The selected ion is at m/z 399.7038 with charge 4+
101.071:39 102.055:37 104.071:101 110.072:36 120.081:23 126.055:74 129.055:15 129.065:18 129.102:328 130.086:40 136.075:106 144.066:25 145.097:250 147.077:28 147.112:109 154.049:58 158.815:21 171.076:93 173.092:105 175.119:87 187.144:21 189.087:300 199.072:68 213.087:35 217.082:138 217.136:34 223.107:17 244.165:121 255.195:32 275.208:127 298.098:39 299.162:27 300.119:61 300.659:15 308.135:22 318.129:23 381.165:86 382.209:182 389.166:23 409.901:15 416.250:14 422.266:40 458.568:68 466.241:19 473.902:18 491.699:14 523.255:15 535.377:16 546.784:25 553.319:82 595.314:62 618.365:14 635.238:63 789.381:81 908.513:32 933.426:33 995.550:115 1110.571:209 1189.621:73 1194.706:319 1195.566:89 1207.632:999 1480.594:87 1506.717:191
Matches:
#1 SETAPDSYKVQDKK: near certain
Mods: none | Calculated monoisotopic mass: 1594.7839 Da | Error: +1.4 ppm | Explained intensity: 58% | Bonds covered: 8 of 13 | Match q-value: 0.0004 | Protein's organism: Homo sapiens | Neutral mass: 1594.786 Da
Peak assignments:
101.071 39 immonium Q
102.055 37 immonium E
104.071 101 ?
110.072 36 ?
120.081 23 ?
126.055 74 ?
129.055 15 ?
129.065 18 ?
129.102 328 y1-H2O
130.086 40 y1-NH3
136.075 106 immonium Y
144.066 25 ?
145.097 250 internal TA-CO
147.077 28 ?
147.112 109 y1
154.049 58 ?
158.815 21 ?
171.076 93 ?
173.092 105 internal TA
175.119 87 ?
187.144 21 ?
189.087 300 a2
199.072 68 b2-H2O
213.087 35 internal PD
217.082 138 b2
217.136 34 ?
223.107 17 ?
244.165 121 ?
255.195 32 ?
275.208 127 y2
298.098 39 ?
299.162 27 ?
300.119 61 b3-H2O
300.659 15 ?
308.135 22 ?
318.129 23 b3
381.165 86 ?
382.209 182 ?
389.166 23 b4
409.901 15 ?
416.250 14 ?
422.266 40 ?
458.568 68 ?
466.241 19 ?
473.902 18 ?
491.699 14 ?
523.255 15 ?
535.377 16 ?
546.784 25 y9-H2O^2
553.319 82 ?
595.314 62 y10-H2O^2
618.365 14 ?
635.238 63 ?
789.381 81 ?
908.513 32 y7
933.426 33 ?
995.550 115 y8
1110.571 209 y9
1189.621 73 y10-H2O
1194.706 319 ?
1195.566 89 ?
1207.632 999 y10
1480.594 87 ?
1506.717 191 ?

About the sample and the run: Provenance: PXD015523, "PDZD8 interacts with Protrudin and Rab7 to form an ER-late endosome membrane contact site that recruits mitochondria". Taxon: Homo sapiens. Sample conditions: strain: HCT116; material: cells; treatment: DSP crosslinking; extract: immunoprecipitation, on-bead tryptic digest. The digestion used trypsin. Acquired on Q Exactive Plus. Where isotope peaks gave a fragment's charge, it was converted to its singly charged m/z.